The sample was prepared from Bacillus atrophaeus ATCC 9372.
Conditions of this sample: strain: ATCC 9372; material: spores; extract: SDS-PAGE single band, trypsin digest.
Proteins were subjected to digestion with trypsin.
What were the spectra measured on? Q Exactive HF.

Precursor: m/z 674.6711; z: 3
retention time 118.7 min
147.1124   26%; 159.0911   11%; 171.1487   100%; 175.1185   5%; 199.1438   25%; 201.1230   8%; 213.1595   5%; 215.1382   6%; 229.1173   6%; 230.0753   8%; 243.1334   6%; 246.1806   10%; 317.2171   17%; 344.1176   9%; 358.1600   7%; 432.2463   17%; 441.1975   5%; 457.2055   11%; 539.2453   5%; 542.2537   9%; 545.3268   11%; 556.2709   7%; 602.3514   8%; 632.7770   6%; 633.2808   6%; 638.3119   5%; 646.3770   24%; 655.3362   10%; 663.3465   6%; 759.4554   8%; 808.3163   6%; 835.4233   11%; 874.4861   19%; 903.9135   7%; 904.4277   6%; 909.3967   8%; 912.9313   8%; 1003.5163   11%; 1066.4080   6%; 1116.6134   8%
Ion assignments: -
Candidate sequences: unidentified
Measured neutral mass: 2020.991 Da